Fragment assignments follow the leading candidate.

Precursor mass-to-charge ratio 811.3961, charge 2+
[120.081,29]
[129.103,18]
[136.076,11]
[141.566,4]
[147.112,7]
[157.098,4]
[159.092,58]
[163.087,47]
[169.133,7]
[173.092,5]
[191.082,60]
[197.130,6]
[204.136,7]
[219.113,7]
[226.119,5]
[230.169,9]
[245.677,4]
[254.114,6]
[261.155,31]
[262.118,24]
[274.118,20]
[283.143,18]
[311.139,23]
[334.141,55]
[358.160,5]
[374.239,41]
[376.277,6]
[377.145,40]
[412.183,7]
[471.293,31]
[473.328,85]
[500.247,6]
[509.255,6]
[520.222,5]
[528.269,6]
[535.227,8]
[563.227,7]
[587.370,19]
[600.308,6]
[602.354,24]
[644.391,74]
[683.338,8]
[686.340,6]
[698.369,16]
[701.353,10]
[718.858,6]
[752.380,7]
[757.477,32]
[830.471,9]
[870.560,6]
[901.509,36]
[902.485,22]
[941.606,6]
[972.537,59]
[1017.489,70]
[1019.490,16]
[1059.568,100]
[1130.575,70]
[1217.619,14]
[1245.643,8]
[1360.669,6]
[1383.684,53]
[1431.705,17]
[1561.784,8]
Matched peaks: 147.112 y1 +K, 261.155 y2 +N, 374.239 y3 +L, 602.354 y5 +EV, 830.471 y7 +DI, 901.509 y8 +A, 972.537 y9 +A, 1059.568 y10 +S, 1245.643 y11 +W, 1360.669 y12 +D, 1431.705 y13 +A, 191.082 b1 +(carb)-F, 262.118 b2 +A, 377.145 b3 +D, 563.227 b4 +W, 129.103 y1-18, 163.087 a1, 535.227 a4, 274.118 int(WS), 358.160 int(DIE), 120.081 immonium F, 159.092 immonium W
Proposed sequence: (carb)-FADWSAADIEVLNK, 90%
Modified residues: carbamylation on the N-terminus
Molecular formula: C73H108N18O24
Mass error: -0.5 ppm
Explained intensity: 46%
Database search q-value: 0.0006
Measured neutral mass: 1620.778 Da
Order not fixed by the main ion series: D8-I9, E10-V11

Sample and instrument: Species listed for the study: Spodoptera frugiperda and Trichoplusia ni. Peptides were generated by digestion with trypsin. Note that fragments of known charge are reported as if singly charged.